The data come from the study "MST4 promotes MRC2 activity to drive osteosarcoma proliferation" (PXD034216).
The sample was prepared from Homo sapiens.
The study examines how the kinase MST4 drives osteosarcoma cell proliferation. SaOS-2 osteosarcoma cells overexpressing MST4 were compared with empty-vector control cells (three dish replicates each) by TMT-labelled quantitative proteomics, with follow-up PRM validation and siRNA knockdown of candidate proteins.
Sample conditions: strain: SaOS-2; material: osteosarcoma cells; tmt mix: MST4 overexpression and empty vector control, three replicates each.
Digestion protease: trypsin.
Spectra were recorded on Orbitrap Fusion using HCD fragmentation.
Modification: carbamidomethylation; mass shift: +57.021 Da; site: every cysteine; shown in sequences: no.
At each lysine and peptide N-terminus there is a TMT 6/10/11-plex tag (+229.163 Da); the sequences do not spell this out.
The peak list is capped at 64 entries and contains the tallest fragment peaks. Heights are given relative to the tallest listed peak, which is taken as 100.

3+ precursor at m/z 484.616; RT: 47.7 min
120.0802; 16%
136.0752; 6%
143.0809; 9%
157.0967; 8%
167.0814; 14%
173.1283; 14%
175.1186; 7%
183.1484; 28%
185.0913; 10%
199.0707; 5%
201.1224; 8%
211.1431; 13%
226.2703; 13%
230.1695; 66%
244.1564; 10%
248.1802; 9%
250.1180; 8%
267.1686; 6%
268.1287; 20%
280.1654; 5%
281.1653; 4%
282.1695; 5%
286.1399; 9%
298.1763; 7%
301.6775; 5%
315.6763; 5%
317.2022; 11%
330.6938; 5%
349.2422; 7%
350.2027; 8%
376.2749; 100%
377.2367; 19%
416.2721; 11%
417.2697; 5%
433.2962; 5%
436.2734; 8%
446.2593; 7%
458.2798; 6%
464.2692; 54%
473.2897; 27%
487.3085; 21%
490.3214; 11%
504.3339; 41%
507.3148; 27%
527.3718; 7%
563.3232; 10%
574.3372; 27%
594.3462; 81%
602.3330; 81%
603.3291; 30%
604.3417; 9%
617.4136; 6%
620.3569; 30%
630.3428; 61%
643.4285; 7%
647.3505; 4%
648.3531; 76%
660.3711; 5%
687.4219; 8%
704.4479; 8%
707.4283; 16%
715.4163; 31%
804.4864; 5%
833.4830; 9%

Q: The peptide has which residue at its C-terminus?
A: Lysine, K.

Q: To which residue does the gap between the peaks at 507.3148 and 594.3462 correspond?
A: The observed gap, 87.0314, agrees with the residue mass of serine (S), 87.0320.

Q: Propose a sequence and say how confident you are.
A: FSPSPLSMK (firm)

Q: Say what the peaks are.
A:
y_1	376.2749
y_3	594.3462
b_4	648.3531
whole tag	230.1695
b_4-H2O	630.3428
b_2	464.2692
a_4	620.3569
y_2	507.3148
b_1	377.2367
y_4	707.4283
imm(F)	120.0802
a_2	436.2734
y_6(2+)	446.2593
a_1	349.2422
int SPL	298.1763
int SPL-H2O	280.1654
y_5	804.4864

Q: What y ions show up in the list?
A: y1, y2, y3, y4, y5 and y6.

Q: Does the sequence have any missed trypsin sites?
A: Zero missed sites.